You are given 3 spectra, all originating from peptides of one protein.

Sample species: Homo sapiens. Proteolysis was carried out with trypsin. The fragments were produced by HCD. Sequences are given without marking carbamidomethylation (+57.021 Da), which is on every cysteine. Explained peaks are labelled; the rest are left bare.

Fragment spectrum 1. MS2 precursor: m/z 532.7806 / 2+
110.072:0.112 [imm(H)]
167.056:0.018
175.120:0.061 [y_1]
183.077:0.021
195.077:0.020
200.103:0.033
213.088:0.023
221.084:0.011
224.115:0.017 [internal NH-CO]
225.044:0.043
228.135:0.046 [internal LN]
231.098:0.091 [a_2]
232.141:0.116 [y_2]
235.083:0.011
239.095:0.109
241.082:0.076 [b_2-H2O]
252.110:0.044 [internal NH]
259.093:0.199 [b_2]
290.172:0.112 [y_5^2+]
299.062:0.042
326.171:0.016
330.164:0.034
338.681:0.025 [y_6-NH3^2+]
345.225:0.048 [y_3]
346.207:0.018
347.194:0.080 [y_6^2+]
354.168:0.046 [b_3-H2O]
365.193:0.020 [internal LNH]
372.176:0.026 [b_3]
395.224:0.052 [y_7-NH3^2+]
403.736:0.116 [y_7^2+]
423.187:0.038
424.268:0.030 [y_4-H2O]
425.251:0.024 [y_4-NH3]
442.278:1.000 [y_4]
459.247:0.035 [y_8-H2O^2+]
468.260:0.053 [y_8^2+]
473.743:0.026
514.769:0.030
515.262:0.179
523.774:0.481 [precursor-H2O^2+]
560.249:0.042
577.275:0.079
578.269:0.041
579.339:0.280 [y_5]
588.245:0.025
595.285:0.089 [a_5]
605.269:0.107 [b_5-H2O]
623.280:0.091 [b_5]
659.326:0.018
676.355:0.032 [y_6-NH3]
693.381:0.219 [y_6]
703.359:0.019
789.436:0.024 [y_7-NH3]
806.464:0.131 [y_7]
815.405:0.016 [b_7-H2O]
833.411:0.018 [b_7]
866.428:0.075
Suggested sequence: EELNHPLGR
Match confidence: confident, 99%

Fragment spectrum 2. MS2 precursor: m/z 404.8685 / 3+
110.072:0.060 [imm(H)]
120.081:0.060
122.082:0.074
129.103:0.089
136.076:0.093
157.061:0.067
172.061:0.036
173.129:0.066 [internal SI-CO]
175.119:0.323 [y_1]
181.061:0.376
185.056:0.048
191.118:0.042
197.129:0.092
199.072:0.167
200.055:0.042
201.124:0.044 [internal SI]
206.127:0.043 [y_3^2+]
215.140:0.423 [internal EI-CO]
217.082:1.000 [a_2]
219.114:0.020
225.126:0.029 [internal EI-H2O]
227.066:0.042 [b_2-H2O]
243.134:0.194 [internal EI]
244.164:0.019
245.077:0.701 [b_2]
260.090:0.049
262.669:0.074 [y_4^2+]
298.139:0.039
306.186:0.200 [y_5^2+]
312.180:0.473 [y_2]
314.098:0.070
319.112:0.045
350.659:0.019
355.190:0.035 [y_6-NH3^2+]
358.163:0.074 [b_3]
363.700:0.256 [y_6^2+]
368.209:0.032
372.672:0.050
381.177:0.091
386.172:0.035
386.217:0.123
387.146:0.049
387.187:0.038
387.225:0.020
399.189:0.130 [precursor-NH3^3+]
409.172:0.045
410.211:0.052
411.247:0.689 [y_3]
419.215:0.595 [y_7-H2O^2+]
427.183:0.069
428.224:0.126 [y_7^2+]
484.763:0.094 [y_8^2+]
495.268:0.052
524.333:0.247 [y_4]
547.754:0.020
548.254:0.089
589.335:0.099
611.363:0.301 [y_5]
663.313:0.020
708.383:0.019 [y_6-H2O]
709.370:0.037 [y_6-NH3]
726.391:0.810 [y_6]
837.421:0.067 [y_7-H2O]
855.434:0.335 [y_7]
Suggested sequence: DEIEN[Deamidated]SIVHR
Match confidence: confident, 99%

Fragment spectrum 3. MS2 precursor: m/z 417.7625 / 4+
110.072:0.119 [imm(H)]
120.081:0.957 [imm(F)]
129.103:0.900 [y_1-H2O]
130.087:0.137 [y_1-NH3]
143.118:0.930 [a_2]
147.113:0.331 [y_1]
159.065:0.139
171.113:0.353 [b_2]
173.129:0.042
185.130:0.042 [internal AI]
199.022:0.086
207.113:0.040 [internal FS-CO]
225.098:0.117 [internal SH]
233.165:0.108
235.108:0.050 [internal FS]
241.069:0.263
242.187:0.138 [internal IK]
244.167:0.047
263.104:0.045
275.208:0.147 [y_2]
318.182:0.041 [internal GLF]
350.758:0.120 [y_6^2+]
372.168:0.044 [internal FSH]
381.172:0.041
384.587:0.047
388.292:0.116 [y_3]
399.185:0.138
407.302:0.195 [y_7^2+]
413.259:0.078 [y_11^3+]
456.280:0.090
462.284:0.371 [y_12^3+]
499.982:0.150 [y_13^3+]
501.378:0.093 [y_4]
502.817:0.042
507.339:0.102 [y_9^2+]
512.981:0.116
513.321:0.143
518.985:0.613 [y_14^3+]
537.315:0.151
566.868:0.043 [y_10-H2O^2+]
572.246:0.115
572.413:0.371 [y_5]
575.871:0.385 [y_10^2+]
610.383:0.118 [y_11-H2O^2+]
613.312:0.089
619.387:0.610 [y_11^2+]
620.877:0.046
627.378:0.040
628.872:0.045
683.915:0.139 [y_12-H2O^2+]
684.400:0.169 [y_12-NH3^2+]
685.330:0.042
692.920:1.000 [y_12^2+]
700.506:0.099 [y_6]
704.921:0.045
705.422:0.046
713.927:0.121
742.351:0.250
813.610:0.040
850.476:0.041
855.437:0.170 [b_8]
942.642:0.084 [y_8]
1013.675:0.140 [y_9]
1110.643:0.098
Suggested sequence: IGLFSHAEIKAIIKK
Match confidence: confident, 99%

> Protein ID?
U3 small nucleolar RNA-associated protein 6 homolog (UTP6, Q9NYH9).

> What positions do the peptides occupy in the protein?
IGLFSHAEIKAIIKK (22-36), DEIENSIVHR (82-91), EELNHPLGR (554-562).

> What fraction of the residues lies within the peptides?
Covered residues: 34/597 (6%).